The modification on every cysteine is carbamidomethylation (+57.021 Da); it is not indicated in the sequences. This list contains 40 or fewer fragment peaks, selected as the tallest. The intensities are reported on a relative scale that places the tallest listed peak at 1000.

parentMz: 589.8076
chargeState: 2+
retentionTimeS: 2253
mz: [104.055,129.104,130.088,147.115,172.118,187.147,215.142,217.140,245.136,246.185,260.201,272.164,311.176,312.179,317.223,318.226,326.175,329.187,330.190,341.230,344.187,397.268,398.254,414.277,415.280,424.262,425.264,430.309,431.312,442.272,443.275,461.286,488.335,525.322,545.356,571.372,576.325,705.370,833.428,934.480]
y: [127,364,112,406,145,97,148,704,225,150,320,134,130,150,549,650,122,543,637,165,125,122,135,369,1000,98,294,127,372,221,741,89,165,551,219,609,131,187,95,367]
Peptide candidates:
* MLTQEGCVIK | 99%
PTMs: only the fixed ones; Matched intensity: 27%; Neutral mass: 1177.601 Da
Identified fragments: 104.055 [Imm-M] | 129.104 [y1-H2O] | 130.088 [y1-NH3] | 147.115 [y1] | 217.140 [a2] | 245.136 [b2] | 260.201 [y2] | 344.187 [y6-H2O^2] | 576.325 [y5] | 705.370 [y6] | 833.428 [y7] | 934.480 [y8]

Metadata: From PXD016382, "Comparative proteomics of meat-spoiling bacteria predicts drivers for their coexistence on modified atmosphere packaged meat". Recorded for this sample: material: bacterial cells; medium: meat simulation medium; time: exponential growth phase. Proteolysis: trypsin. MS2 spectra: HCD, acquired on Q Exactive HF-X.